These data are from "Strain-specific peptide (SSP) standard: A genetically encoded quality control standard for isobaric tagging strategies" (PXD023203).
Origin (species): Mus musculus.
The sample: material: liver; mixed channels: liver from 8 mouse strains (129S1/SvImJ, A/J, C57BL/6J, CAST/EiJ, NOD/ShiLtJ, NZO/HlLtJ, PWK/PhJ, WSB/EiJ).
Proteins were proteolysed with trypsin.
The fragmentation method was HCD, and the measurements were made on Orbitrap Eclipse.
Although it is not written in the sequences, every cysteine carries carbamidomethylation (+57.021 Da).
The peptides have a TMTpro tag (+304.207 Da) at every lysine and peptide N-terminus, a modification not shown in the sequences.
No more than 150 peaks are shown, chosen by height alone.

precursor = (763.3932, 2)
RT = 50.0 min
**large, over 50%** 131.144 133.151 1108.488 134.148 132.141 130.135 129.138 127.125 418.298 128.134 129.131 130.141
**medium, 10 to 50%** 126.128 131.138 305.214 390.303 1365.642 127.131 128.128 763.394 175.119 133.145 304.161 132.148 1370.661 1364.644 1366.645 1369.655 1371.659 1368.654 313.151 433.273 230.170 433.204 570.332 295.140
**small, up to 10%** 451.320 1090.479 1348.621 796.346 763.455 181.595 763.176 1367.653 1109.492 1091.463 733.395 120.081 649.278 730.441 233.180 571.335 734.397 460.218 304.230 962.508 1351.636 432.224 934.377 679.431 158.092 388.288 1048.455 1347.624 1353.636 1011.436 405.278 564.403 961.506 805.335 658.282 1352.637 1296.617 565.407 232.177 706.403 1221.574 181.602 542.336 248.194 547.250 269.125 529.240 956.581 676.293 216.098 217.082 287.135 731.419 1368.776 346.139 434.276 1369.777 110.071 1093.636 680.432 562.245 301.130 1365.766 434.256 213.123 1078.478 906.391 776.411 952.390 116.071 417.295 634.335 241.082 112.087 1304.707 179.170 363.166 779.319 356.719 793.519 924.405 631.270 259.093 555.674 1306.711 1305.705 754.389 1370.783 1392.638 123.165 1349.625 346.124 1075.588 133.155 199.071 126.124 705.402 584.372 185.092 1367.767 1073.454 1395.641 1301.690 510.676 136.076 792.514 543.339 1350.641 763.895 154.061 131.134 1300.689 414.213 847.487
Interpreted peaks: [(112.087, "immonium R-NH3"), (120.081, "immonium F"), (126.124, "reporter"), (126.128, "reporter"), (127.125, "reporter"), (127.131, "reporter"), (128.128, "reporter"), (128.134, "reporter"), (129.131, "reporter"), (129.138, "reporter"), (130.135, "reporter"), (130.141, "reporter"), (131.134, "reporter"), (131.138, "reporter"), (131.144, "reporter"), (132.141, "reporter"), (132.148, "reporter"), (133.145, "reporter"), (133.151, "reporter"), (133.155, "reporter"), (134.148, "reporter"), (158.092, "y1-NH3"), (175.119, "y1"), (185.092, "internal-PS"), (199.071, "internal-SE-H2O"), (216.098, "internal-SQ"), (217.082, "internal-SE"), (241.082, "internal-EE-H2O"), (259.093, "internal-EE"), (287.135, "y2-NH3"), (295.140, "internal-PSQ-H2O"), (304.161, "y2"), (305.214, "tag ion"), (313.151, "internal-PSQ"), (346.124, "internal-SEE"), (363.166, "internal-SQF"), (390.303, "a1"), (418.298, "b1"), (433.204, "y3"), (460.218, "internal-PSQF"), (547.250, "internal-PSQFS"), (562.245, "y4"), (584.372, "b3-H2O"), (631.270, "y5-H2O"), (649.278, "y5"), (676.293, "internal-PSQFSE"), (730.441, "b4"), (754.389, "precursor-H2O²⁺"), (763.394, "precursor²⁺"), (763.895, "precursor²⁺ iso1"), (779.319, "y6-NH3"), (796.346, "y6"), (906.391, "y7-H2O"), (924.405, "y7"), (1011.436, "y8"), (1090.479, "y9-H2O"), (1091.463, "y9-NH3"), (1108.488, "y9"), (1109.492, "y9 iso1")]
Putative IDs: {"IPSQFSEEER": "99%"}
Modified residues: only the fixed ones
Error: -1.7 ppm
Explained intensity: 74%
Bonds covered: 9 of 9
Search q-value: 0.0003
Source protein: N-fatty-acyl-amino acid synthase/hydrolase PM20D1 (Pm20d1, Q8C165)
Protein's organism: Mus musculus
Order not fixed by the main ion series: none